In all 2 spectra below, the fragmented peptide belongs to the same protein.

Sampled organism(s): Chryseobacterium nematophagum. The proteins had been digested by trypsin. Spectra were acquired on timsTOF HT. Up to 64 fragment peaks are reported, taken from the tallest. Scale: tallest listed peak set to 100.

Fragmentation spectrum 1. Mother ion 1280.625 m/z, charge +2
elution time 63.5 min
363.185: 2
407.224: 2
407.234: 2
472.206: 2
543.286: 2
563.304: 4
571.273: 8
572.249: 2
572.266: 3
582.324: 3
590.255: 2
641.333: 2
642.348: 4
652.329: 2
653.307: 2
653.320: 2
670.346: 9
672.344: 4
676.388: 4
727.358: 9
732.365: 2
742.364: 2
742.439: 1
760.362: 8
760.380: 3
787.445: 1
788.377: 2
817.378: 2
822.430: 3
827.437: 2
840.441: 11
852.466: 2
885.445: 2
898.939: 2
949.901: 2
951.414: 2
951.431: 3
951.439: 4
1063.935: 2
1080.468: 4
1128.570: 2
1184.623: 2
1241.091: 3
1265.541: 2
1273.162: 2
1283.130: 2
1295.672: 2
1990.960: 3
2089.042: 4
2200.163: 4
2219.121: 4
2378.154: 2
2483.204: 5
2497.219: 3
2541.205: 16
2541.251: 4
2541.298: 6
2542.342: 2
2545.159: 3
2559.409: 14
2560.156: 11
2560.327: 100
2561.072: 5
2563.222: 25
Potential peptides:
* DNIEVVGINDLINAEYM[+15.9949]AYM[+15.9949]LK: 99%
Peak identities:
840.441: b_8
727.358: b_7
670.346: b_6
571.273: b_5
642.348: a_6
2089.042: y_18
1080.468: y_8
951.431: y_7
1990.960: b_18
822.430: b_8-H2O
1295.672: b_12
472.206: b_4
1265.541: y_10
653.320: b_6-NH3
652.329: b_6-H2O
641.333: y_5
788.377: y_6
407.234: y_3

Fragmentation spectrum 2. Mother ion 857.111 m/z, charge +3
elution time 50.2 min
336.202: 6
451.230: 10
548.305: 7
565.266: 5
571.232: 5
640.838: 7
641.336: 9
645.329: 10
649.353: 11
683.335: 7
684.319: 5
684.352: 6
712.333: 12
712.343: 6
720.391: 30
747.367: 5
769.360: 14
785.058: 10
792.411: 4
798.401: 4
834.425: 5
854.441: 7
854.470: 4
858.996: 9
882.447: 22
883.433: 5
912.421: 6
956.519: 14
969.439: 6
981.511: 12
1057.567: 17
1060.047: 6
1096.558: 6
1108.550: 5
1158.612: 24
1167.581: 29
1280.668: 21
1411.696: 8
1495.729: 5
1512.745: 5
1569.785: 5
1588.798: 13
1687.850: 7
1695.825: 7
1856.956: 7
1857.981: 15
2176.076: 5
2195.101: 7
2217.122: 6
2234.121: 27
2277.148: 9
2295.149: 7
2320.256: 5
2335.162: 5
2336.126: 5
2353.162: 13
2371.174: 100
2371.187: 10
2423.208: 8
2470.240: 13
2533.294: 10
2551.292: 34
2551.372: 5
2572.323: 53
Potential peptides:
* VVHDNFGIVEGLMTTVHATTATQK: 99%
Peak identities:
2371.174: y_22
720.391: y_7
1167.581: b_11
2234.121: y_21
1158.612: y_11
882.447: b_8
1280.668: b_12
1057.567: y_10
1857.981: y_18
956.519: y_9
769.360: b_7
2470.240: y_23
1588.798: y_15
2353.162: y_22-H2O
981.511: b_9
649.353: y_6
645.329: y_12++
451.230: b_4
641.336: b_12++ isotope
2277.148: b_22-H2O
2423.208: b_23
1411.696: b_13
1695.825: b_16-NH3
2295.149: b_22
640.838: b_12++
548.305: y_5
336.202: b_3
684.352: a_6
712.343: b_6
1060.047: y_20++
565.266: b_5
1512.745: b_14
1495.729: b_14-NH3
2176.076: b_21-H2O
1108.550: y_21-H2O++
798.401: b_15-H2O++

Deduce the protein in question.
Glyceraldehyde-3-phosphate dehydrogenase (gap, A0A3M7L5I1).

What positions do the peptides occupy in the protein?
DNIEVVGINDLINAEYMAYMLK (26-47), VVHDNFGIVEGLMTTVHATTATQK (163-186).

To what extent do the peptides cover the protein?
The covered part amounts to 46 of 334 residues (14%).